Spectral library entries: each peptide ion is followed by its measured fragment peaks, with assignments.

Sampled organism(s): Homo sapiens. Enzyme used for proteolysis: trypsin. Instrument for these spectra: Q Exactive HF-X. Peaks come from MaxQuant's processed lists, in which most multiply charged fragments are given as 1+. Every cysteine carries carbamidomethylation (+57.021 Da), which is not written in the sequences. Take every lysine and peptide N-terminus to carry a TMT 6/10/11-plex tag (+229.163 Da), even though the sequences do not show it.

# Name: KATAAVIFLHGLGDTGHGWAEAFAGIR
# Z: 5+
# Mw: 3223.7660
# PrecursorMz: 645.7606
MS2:
110.072 ; intensité 93.0 = imm H
120.081 ; intensité 26.8 = imm F
159.092 ; intensité 11.1 = imm W
167.093 ; intensité 4.9 = int. HG-CO
175.119 ; intensité 10.6 = y(1)
195.088 ; intensité 10.8 = int. HG
230.171 ; intensité 4.7 = whole tag
416.263 ; intensité 4.7 = y(4)
563.332 ; intensité 7.1 = y(5)
610.298 ; intensité 3.8
634.369 ; intensité 15.5 = y(6)
638.291 ; intensité 4.3
759.515 ; intensité 4.1 = b(3)
763.412 ; intensité 14.1 = y(7)
830.552 ; intensité 8.6 = b(4)
832.372 ; intensité 4.0
834.449 ; intensité 24.8 = y(8)
873.595 ; intensité 5.7 = a(5)
901.590 ; intensité 48.2 = b(5)
972.663 ; intensité 10.2 = a(6)
1000.659 ; intensité 100.0 = b(6)
1020.529 ; intensité 9.6 = y(9)
1077.551 ; intensité 23.4 = y(10)
1113.743 ; intensité 90.8 = b(7)
1214.611 ; intensité 5.1 = y(11)
1232.817 ; intensité 3.8 = a(8)
1260.812 ; intensité 49.0 = b(8)
1373.896 ; intensité 12.5 = b(9)
1510.955 ; intensité 8.4 = b(10)
1567.976 ; intensité 22.0 = b(11)
1714.835 ; intensité 5.8 = y(17)
1851.897 ; intensité 3.8 = y(18)
1853.111 ; intensité 15.2 = b(14)
1936.154 ; intensité 11.6 = b(15)-H2O
1993.170 ; intensité 11.7 = b(16)-H2O
2011.180 ; intensité 17.1 = b(16)
2120.244 ; intensité 11.3 = a(17)
2148.240 ; intensité 4.6 = b(17)
2205.261 ; intensité 8.6 = b(18)
2579.450 ; intensité 5.2
$$$$
Chance of being right: 99%

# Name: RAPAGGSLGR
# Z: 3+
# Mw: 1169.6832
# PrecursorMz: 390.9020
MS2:
110.072 ; intensité 31.9
112.087 ; intensité 19.6 = imm R-NH3
115.087 ; intensité 9.1
116.071 ; intensité 16.7
120.081 ; intensité 30.9
149.024 ; intensité 28.4
158.093 ; intensité 25.9 = y(1)-NH3
175.119 ; intensité 100.0 = y(1)
193.640 ; intensité 26.5 = b(1)(2+)
214.696 ; intensité 12.3
215.114 ; intensité 8.6 = y(2)-NH3
215.161 ; intensité 21.8
230.171 ; intensité 68.4 = whole tag
232.141 ; intensité 8.6 = y(2)
248.181 ; intensité 8.2
249.124 ; intensité 8.1
280.221 ; intensité 8.4
332.919 ; intensité 12.7
369.246 ; intensité 15.0
376.277 ; intensité 15.7
412.289 ; intensité 9.8
440.283 ; intensité 70.2 = b(2)-NH3
487.308 ; intensité 9.8
489.278 ; intensité 8.9 = y(5)
504.336 ; intensité 10.6
546.301 ; intensité 42.5 = y(6)
617.337 ; intensité 11.0 = y(7)
714.392 ; intensité 14.8 = y(8)
798.480 ; intensité 22.7 = a(7)
826.476 ; intensité 26.7 = b(7)
911.565 ; intensité 14.8
1012.565 ; intensité 11.1
1015.575 ; intensité 14.4
1045.737 ; intensité 8.9
1232.735 ; intensité 11.6
1247.713 ; intensité 25.2
1251.734 ; intensité 22.5
1253.728 ; intensité 17.4
1404.841 ; intensité 70.1
1407.848 ; intensité 27.8
$$$$
Chance of being right: 99%